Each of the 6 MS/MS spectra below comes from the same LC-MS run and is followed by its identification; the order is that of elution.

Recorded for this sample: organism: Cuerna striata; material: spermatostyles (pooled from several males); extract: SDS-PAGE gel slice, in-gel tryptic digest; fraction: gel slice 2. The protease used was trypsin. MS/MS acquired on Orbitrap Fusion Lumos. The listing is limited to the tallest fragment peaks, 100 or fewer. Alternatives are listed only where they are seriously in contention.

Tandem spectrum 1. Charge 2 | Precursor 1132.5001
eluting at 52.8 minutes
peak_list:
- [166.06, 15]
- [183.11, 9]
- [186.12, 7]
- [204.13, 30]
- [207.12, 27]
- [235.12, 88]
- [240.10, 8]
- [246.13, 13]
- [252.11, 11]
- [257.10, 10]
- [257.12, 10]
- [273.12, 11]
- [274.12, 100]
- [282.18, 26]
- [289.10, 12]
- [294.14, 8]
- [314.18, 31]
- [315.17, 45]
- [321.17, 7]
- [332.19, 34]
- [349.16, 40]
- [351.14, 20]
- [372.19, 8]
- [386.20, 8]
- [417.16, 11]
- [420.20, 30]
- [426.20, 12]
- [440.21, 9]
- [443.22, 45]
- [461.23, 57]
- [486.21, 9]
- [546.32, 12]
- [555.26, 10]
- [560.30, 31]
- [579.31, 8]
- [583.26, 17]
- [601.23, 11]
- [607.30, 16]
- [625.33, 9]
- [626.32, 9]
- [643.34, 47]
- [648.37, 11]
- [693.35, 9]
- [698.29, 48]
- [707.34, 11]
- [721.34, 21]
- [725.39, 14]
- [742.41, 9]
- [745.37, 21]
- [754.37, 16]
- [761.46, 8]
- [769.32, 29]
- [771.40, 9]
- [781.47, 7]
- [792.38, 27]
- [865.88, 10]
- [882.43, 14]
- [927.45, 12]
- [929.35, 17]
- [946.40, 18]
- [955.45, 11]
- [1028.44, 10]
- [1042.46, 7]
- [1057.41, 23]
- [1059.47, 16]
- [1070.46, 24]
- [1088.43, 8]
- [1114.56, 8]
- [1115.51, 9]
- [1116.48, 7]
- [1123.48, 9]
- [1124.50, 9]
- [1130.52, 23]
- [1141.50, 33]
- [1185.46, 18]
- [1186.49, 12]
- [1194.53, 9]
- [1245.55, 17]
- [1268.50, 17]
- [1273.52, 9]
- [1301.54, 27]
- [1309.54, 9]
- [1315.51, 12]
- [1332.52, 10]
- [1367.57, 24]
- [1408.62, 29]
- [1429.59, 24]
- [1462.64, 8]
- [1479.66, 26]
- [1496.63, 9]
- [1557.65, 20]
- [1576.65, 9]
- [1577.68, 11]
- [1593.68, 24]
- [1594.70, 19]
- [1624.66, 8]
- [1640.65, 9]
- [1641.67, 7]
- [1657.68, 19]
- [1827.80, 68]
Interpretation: IC[+57.0215]VPHNAYDAC[+57.0215]QQM[+15.9949]VEQGK
Confidence: 99%
Not ruled out: n/a
Formula: C93H146N28O32S3; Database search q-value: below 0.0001
Identified fragments:
- y2, 204.13
- y3, 332.19
- y4, 461.23
- y5, 560.30
- y6, 707.34
- y9, 1123.48
- y10, 1194.53
- y11, 1309.54
- y14, 1657.68
- y16++, 946.40
- b2, 274.12
- b5, 607.30
- b6, 721.34
- b7, 792.38
- b8, 955.45
- b9, 1070.46
- b10, 1141.50
- b11, 1301.54
- b12, 1429.59
- b13, 1557.65
- y2-H2O, 186.12
- y3-H2O, 314.18
- y3-NH3, 315.17
- y4-H2O, 443.22
- y6-CH4SO, 643.34
- y10-CH4SO, 1130.52
- y11-CH4SO, 1245.55
- y12-CH4SO, 1408.62
- y14-NH3, 1640.65
- y16-CH4SO, 1827.80
- b10-NH3, 1124.50
- a2, 246.13
- a5, 579.31
- a6, 693.35
- a8, 927.45
- int(PHN), 349.16
- int(C[+57.0215]QQ), 417.16
- int(PHNA), 420.20
- int(HNAY), 486.21
- int(PHNAY), 583.26
- int(PHNAYD), 698.29

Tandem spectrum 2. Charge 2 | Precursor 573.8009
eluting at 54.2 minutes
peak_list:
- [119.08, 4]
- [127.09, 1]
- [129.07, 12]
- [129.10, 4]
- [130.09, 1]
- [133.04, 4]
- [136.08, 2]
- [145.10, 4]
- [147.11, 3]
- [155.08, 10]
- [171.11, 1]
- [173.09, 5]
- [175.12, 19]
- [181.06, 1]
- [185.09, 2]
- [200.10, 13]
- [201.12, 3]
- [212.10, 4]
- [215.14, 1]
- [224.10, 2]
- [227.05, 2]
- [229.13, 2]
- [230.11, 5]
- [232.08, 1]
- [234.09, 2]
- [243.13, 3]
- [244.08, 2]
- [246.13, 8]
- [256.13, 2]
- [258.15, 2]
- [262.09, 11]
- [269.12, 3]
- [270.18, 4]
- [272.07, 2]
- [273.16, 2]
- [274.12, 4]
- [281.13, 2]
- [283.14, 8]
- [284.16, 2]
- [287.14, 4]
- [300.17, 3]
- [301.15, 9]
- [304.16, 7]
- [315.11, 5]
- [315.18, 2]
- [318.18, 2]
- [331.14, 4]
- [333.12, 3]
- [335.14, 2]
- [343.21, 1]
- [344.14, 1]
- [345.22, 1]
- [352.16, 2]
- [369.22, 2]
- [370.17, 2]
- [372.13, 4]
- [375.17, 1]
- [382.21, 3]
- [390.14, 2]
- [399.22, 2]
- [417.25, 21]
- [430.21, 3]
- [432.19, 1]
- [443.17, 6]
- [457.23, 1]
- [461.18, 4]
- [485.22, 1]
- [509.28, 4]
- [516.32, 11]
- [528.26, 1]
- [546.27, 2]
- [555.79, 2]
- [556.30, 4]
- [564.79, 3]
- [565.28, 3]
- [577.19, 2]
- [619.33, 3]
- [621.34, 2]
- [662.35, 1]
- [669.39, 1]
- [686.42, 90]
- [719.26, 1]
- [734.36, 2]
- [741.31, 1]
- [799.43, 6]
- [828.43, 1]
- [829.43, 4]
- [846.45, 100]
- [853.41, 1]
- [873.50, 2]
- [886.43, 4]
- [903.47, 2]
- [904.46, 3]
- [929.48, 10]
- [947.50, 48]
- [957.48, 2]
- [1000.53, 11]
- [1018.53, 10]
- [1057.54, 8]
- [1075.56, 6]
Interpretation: AGATC[+57.0215]IGVIER
Confidence: 99%
Not ruled out: n/a
Formula: C47H83N15O16S; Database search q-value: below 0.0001
Identified fragments:
- y1, 175.12
- y2, 304.16
- y3, 417.25
- y4, 516.32
- y6, 686.42
- y7, 846.45
- y8, 947.50
- y9, 1018.53
- y10, 1075.56
- b2, 129.07
- b3, 200.10
- b4, 301.15
- b5, 461.18
- y2-NH3, 287.14
- y5-NH3, 556.30
- y6-NH3, 669.39
- y7-H2O, 828.43
- y7-NH3, 829.43
- y8-H2O, 929.48
- y9-H2O, 1000.53
- y10-H2O, 1057.54
- b4-H2O, 283.14
- b5-H2O, 443.17
- a4, 273.16
- precursor-H2O++, 564.79
- int(AT-CO), 145.10
- int(AT-H2O), 155.08
- int(IG), 171.11
- int(AT), 173.09
- int(GAT-H2O), 212.10
- int(IE-CO), 215.14
- int(GAT), 230.11
- int(TC[+57.0215]-CO), 234.09
- int(IE), 243.13
- int(TC[+57.0215]-H2O), 244.08
- int(C[+57.0215]I-CO), 246.13
- int(TC[+57.0215]), 262.09
- int(IGV), 270.18
- int(C[+57.0215]I), 274.12
- int(ATC[+57.0215]-H2O), 315.11
- int(C[+57.0215]IG), 331.14
- int(ATC[+57.0215]), 333.12
- int(TC[+57.0215]I), 375.17
- int(GATC[+57.0215]), 390.14
- int(GVIE), 399.22
- int(C[+57.0215]IGV), 430.21
- int(TC[+57.0215]IG), 432.19
- immonium C(cam), 133.04

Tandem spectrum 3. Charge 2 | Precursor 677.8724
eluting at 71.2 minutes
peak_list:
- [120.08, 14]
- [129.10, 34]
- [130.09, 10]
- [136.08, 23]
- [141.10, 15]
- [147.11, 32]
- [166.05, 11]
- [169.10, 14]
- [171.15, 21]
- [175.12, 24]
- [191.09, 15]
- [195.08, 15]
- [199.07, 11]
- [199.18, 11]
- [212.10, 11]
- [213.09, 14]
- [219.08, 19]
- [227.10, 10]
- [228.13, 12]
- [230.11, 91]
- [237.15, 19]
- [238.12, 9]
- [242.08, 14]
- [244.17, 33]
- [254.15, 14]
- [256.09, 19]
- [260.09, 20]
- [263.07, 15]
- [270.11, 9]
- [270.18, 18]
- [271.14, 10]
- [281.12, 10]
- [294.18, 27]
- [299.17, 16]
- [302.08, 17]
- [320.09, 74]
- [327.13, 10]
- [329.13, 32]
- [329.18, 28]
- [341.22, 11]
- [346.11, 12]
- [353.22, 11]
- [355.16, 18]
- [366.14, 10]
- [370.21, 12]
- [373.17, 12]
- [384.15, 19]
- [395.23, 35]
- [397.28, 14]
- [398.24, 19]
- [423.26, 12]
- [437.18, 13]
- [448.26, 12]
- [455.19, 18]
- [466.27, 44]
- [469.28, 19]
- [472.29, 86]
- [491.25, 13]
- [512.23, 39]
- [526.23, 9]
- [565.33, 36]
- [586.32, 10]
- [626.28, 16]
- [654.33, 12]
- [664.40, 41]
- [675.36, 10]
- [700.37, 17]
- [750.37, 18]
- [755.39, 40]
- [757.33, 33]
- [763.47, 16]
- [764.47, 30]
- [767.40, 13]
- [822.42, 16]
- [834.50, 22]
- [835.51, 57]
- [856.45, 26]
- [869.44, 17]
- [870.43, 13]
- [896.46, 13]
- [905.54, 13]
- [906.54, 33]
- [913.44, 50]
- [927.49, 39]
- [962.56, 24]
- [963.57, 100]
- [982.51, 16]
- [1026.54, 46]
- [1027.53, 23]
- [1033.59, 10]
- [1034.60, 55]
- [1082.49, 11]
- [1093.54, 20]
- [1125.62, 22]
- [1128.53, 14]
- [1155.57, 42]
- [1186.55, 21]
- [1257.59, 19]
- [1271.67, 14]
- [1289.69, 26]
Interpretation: TQVVAGVNYYLK
Confidence: 90%
Not ruled out: n/a
Formula: C63H99N15O18; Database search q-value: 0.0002
Identified fragments:
- y1, 147.11
- y3, 423.26
- y4, 586.32
- y5, 700.37
- y7, 856.45
- y8, 927.49
- y10, 1125.62
- b2, 230.11
- b3, 329.18
- y1-H2O, 129.10
- y1-NH3, 130.09
- b2-H2O, 212.10
- b2-NH3, 213.09
- immonium Y, 136.08
Probable second peptide in the scan: GDM[+15.9949]AGAAVVVATFK [z=2] - y2 294.18, b3 320.09, y3 395.23, y4 466.27, y5 565.33, y6 664.40, y7 763.47, y8 834.50, y9 905.54, y10 962.56

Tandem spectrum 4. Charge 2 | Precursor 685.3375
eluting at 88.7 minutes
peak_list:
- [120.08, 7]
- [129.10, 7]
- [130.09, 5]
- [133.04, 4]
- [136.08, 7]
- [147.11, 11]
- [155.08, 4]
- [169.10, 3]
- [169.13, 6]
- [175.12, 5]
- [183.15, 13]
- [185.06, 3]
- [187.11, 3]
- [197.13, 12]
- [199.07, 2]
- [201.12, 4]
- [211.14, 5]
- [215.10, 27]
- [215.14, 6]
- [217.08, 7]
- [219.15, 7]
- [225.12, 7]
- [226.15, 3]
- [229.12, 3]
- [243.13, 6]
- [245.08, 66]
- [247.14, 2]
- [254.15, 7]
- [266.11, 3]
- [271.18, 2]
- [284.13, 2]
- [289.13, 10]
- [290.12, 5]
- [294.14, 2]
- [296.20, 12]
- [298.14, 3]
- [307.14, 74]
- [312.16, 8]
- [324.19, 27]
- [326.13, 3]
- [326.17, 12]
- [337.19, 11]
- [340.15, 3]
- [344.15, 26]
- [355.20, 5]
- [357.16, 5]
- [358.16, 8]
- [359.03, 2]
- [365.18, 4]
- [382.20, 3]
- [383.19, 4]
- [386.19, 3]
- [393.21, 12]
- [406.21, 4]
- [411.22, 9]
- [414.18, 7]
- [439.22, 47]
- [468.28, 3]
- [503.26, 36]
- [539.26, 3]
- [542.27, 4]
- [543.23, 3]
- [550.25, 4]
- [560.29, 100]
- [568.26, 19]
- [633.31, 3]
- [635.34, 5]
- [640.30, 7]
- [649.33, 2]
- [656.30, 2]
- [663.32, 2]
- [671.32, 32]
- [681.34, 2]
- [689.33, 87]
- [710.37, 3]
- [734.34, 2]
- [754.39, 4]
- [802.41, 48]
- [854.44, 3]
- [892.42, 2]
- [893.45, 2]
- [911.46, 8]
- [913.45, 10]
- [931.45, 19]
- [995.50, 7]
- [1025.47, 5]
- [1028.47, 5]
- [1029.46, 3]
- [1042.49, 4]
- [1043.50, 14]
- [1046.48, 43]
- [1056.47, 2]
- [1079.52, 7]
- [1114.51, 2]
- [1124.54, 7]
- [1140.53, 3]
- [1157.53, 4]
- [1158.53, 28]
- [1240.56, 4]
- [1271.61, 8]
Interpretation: [-17.0265]-QLVDEIEGPVC[+57.0215]K
Confidence: 99%
Not ruled out: n/a
Formula: C59H96N14O21S; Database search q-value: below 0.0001
Identified fragments:
- y1, 147.11
- y2, 307.14
- y3, 406.21
- y4, 503.26
- y5, 560.29
- y6, 689.33
- y7, 802.41
- y8, 931.45
- y9, 1046.48
- b2, 225.12
- b3, 324.19
- b4, 439.22
- b5, 568.26
- b6, 681.34
- y1-H2O, 129.10
- y1-NH3, 130.09
- y2-H2O, 289.13
- y2-NH3, 290.12
- y6-H2O, 671.32
- y8-H2O, 913.45
- y9-H2O, 1028.47
- y9-NH3, 1029.46
- b5-H2O, 550.25
- a2, 197.13
- a3, 296.20
- a4, 411.22
- int(GP), 155.08
- int(VD-CO), 187.11
- int(VD), 215.10
- int(EI-CO), 215.14
- int(DE-CO), 217.08
- int(EI), 243.13
- int(DE), 245.08
- int(GPV), 254.15
- int(EGP-H2O), 266.11
- int(EGP), 284.13
- int(VDE-H2O), 326.13
- int(DEI-H2O), 340.15
- int(VDE), 344.15
- int(PVC[+57.0215]), 357.16
- int(DEI), 358.16
- int(EGPV), 383.19
- int(GPVC[+57.0215]), 414.18
- immonium C(cam), 133.04

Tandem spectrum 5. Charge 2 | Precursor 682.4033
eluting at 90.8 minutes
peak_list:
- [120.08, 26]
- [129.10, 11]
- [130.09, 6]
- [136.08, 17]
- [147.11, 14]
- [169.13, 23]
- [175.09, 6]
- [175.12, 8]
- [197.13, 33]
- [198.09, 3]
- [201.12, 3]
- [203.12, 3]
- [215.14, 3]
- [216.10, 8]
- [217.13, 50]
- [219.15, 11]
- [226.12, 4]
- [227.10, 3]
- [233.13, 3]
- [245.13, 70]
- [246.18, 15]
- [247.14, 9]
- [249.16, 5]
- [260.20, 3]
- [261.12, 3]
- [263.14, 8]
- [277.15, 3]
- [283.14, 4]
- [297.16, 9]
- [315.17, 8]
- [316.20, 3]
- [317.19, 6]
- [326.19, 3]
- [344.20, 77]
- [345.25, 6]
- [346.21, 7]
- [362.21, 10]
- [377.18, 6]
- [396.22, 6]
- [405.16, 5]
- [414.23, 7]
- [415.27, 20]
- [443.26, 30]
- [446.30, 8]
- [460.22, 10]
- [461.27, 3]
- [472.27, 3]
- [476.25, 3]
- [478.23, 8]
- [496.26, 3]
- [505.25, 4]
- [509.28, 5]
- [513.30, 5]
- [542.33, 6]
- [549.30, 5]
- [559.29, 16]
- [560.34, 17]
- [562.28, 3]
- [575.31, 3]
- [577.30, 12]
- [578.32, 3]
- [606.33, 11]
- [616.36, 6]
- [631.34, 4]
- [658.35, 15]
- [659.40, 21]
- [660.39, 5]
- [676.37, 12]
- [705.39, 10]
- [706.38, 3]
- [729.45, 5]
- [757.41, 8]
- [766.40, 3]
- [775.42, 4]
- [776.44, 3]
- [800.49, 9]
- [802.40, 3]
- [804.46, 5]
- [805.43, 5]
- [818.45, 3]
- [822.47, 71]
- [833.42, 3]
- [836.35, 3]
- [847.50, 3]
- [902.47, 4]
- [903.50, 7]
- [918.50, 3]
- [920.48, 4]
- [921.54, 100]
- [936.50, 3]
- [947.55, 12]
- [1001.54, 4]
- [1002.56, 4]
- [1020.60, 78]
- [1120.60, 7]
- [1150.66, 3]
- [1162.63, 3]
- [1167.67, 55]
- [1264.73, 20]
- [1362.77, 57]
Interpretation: VPFVVYVNTVVK
Confidence: 99%
Not ruled out: n/a
Formula: C67H106N14O16; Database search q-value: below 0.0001; Protein: Peptidase S1 domain-containing protein (g.13287, A0A1B6GE75)
Identified fragments:
- y1, 147.11
- y2, 246.18
- y3, 345.25
- y4, 446.30
- y5, 560.34
- y6, 659.40
- y7, 822.47
- y8, 921.54
- y8++, 461.27
- y9, 1020.60
- y10, 1167.67
- y11, 1264.73
- b2, 197.13
- b3, 344.20
- b4, 443.26
- b5, 542.33
- b6, 705.39
- b7, 804.46
- b8, 918.50
- y1-H2O, 129.10
- y1-NH3, 130.09
- b3-H2O, 326.19
- b9-H2O, 1001.54
- a2, 169.13
- a3, 316.20
- a4, 415.27
- int(NT-H2O), 198.09
- int(TV), 201.12
- int(NT), 216.10
- int(PF-CO), 217.13
- int(FV-CO), 219.15
- int(PF), 245.13
- int(FV), 247.14
- int(VY), 263.14
- int(VNT-H2O), 297.16
- int(VNT), 315.17
- int(FVV), 346.21
- int(VVY), 362.21
- int(YVN), 377.18
- int(VNTV), 414.23
- int(VYVN), 476.25
- int(YVNT), 478.23
- int(FVVY), 509.28
- int(PFVVY), 606.33
- immonium F, 120.08
- immonium Y, 136.08

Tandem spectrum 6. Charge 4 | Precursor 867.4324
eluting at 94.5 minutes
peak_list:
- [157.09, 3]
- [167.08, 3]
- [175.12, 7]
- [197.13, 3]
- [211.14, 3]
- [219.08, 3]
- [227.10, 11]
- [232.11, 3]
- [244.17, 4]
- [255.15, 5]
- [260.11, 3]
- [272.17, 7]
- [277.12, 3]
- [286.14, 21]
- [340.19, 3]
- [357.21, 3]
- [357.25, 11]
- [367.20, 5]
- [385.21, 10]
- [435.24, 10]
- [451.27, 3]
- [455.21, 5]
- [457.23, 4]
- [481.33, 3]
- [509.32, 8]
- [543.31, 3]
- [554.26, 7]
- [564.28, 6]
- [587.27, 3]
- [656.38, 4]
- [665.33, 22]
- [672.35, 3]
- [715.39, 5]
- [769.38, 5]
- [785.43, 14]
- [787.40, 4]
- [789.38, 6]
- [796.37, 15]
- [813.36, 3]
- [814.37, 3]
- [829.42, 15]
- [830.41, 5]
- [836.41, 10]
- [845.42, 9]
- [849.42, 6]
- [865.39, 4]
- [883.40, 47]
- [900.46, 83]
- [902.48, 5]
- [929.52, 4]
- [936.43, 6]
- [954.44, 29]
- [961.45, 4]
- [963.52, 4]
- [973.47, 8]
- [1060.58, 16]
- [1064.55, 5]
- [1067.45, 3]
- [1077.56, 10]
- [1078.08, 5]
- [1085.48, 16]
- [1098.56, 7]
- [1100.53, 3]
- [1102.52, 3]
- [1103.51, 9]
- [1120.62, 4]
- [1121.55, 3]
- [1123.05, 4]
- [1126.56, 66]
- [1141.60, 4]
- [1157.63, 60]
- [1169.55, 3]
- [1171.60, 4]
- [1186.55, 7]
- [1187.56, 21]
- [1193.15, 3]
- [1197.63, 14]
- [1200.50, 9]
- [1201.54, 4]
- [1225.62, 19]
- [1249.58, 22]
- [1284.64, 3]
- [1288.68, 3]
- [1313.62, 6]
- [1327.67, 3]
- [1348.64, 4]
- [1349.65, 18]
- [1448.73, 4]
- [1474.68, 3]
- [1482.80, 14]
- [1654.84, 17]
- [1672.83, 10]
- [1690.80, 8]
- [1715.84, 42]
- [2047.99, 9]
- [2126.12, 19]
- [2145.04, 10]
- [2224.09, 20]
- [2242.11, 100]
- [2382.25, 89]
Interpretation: RGVPVFEDPEVPPPRPTSPVLDMASMTEYPR
Confidence: 99%
Not ruled out: n/a
Formula: C154H240N40O47S2; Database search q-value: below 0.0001
Identified fragments:
- y1, 175.12
- y2, 272.17
- y3, 435.24
- y4, 564.28
- y5, 665.33
- y6, 796.37
- y7, 883.40
- y8, 954.44
- y9, 1085.48
- y10, 1200.50
- y18, 2047.99
- y19, 2145.04
- y20, 2242.11
- y20++, 1121.55
- y28++++, 789.38
- b5, 509.32
- b6, 656.38
- b7, 785.43
- b8, 900.46
- b10, 1126.56
- b11, 1225.62
- b20++, 1077.56
- b22, 2382.25
- y2-NH3, 255.15
- y7-H2O, 865.39
- y8-H2O, 936.43
- y9-H2O, 1067.45
- y20-H2O, 2224.09
- b25-NH3++, 1327.67
- a5, 481.33
- a10, 1098.56
- a11, 1197.63
- int(VP), 197.13
- int(SM), 219.08
- int(PE), 227.10
- int(FE), 277.12
- int(PTS), 286.14
- int(TSPV), 385.21